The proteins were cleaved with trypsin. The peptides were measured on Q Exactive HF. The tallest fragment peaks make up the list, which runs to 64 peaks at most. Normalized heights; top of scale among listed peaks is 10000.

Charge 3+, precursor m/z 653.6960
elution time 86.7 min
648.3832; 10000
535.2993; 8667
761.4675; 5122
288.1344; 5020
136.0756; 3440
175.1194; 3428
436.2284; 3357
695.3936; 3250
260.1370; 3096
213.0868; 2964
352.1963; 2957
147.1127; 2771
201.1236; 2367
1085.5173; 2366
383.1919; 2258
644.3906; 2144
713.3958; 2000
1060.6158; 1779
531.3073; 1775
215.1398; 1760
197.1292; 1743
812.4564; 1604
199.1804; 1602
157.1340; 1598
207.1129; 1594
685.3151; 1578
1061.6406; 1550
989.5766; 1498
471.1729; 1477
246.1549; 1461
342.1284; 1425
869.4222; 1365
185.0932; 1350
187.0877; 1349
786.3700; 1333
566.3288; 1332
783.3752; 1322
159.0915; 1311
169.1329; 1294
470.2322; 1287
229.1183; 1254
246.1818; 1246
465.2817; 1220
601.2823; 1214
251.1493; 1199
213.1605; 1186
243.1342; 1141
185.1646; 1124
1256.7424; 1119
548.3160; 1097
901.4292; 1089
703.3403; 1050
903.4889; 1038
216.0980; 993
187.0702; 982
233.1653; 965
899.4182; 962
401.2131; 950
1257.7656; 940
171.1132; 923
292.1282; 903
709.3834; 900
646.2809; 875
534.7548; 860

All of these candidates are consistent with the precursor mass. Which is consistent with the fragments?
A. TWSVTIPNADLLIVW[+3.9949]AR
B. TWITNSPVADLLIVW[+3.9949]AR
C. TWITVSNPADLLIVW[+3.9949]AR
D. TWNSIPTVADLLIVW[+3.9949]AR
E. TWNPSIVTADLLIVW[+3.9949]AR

Option B: TWITNSPVADLLIVW[+3.9949]AR.

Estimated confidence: highly likely, 90%
Marked peaks: 648.3832 [y5], 535.2993 [y4], 761.4675 [y6], 288.1344 [b2], 175.1194 [y1], 436.2284 [y3], 260.1370 [a2], 201.1236 [internal DL-CO], 1085.5173 [b10], 383.1919 [internal PVAD], 1060.6158 [y9], 215.1398 [internal IT], 197.1292 [internal PV], 989.5766 [y8], 246.1549 [y2], 185.0932 [internal SP], 783.3752 [b7-NH3], 159.0915 [imm W], 169.1329 [internal PV-CO], 229.1183 [internal DL], 213.1605 [internal IV], 185.1646 [internal IV-CO], 1256.7424 [y11], 703.3403 [b6], 216.0980 [internal TN], 187.0702 [internal AD], 401.2131 [b3], 171.1132 [internal VA]